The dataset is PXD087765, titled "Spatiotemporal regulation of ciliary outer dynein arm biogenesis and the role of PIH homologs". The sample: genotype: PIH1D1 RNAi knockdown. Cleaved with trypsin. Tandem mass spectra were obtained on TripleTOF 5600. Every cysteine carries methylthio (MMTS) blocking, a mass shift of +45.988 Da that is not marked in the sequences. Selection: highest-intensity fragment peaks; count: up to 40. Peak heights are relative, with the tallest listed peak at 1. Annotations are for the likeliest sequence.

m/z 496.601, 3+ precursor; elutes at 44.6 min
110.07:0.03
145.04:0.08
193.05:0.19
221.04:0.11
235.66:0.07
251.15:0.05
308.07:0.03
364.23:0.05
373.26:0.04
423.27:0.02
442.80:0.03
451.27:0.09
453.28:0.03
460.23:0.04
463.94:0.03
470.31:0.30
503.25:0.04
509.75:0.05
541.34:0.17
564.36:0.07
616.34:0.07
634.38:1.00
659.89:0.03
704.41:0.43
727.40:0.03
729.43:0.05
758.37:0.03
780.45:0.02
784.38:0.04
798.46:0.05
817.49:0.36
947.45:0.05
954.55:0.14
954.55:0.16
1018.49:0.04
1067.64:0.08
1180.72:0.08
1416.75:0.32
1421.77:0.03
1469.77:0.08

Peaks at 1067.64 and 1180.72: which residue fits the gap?
Spacing 113.08 -> leucine or isoleucine (L/I), residue mass 113.08.

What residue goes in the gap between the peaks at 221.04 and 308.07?
Gap of 87.03 observed, consistent with residue mass 87.03 for serine (S).

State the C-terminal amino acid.
The residue is arginine (R).

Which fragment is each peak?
[(373.26, "y3"), (470.31, "y4"), (235.66, "y4(2+)"), (541.34, "y5"), (704.41, "y6"), (817.49, "y7"), (954.55, "y8"), (1067.64, "y9"), (1180.72, "y10"), (634.38, "y11(2+)"), (1416.75, "y12"), (221.04, "b2"), (308.07, "b3"), (784.38, "b7"), (947.45, "b8"), (1018.49, "b9"), (509.75, "b9(2+)"), (453.28, "y4-17"), (193.05, "a2"), (251.15, "internal LH"), (364.23, "internal LLH"), (451.27, "internal SLLH"), (110.07, "imm. H")]

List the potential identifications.
ACSLLHLYAPVVR
How sure: very strong

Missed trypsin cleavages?
No, none.

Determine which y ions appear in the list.
y3, y4, y5, y6, y7, y8, y9, y10, y11 and y12.

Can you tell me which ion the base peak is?
The peak at m/z 634.38 belongs to y11(2+), i.e. the last 11 residues (SLLHLYAPVVR), charge 2+.